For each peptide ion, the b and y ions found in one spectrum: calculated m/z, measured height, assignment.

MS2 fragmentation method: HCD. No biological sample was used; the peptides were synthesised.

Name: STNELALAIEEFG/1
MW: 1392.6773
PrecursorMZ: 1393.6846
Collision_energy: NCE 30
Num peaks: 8
223.108 14 y2
303.130 14 b3
432.173 52 b4
545.257 48 b5
616.294 100 b6
729.378 72 b7
800.415 82 b8
913.499 22 b9

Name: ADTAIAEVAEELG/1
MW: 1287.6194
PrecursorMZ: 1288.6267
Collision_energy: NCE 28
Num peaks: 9
288.119 14 b3
359.156 43 b4
472.240 62 b5
543.277 53 b6
672.320 100 b7
771.388 71 b8
842.425 37 b9
971.468 19 b10
1100.511 12 b11

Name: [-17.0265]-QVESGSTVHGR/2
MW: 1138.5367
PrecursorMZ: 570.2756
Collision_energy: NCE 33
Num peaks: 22
175.119 10 y1
211.108 34 b2
232.140 73 y2
285.161 5 y5^2
328.677 13 y6^2
340.150 30 b3
357.188 23 y7^2
369.199 100 y3
400.704 52 y8^2
427.182 10 b4
465.225 20 y9^2
468.268 40 y4
484.204 15 b5
569.315 46 y5
571.236 4 b6
656.347 42 y6
672.284 1 b7
713.369 73 y7
800.401 72 y8
908.411 8 b9
929.444 15 y9
965.432 2 b10

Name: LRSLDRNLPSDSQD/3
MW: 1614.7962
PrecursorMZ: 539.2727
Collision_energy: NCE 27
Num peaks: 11
134.045 20 y1
262.103 3 y2
428.243 5 b7^2
484.785 41 b8^2
533.312 2 b9^2
576.828 18 b10^2
585.336 5 b5
634.341 100 b11^2
648.247 2 y6
677.857 53 b12^2
741.887 29 b13^2

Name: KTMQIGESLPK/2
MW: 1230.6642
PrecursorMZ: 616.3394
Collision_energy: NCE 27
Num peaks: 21
147.113 8 y1
230.150 9 b2
244.166 100 y2
357.250 2 y3
361.190 3 b3
444.282 15 y4
489.249 4 b4
501.768 3 y9^2
552.292 1 y10^2
573.324 6 y5
602.333 12 b5
630.346 32 y6
659.354 2 b6
743.430 22 y7
788.397 12 b7
871.488 16 y8
875.429 12 b8
988.513 66 b9
1002.529 42 y9
1085.566 7 b10
1103.577 55 y10

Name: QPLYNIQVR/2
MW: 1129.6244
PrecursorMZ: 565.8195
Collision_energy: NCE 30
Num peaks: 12
175.119 30 y1
226.119 1 b2
274.187 20 y2
339.203 4 b3
396.722 5 y6^2
402.246 43 y3
501.790 8 y8^2
515.330 47 y4
629.373 100 y5
792.436 58 y6
905.520 58 y7
1002.573 2 y8

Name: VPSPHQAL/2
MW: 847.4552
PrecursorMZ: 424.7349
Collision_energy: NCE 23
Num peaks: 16
132.102 4 y1
197.128 7 b2
203.139 3 y2
284.160 2 b3
323.669 4 b6^2
326.674 1 y6^2
331.198 2 y3
359.188 24 b7^2
375.201 100 y7^2
468.257 7 y4
518.272 3 b5
565.309 7 y5
646.331 2 b6
652.341 14 y6
717.368 6 b7
749.394 20 y7

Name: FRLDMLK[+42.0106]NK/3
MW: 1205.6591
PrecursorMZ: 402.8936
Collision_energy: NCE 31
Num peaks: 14
147.113 4 y1
216.134 1 y3^2
261.156 26 y2
266.648 6 b4^2
272.676 2 y4^2
304.177 8 b2
417.261 2 b3
431.261 59 y3
530.303 1 y8^2
532.288 100 b4
544.345 22 y4
663.328 37 b5
675.386 3 y5
776.412 3 b6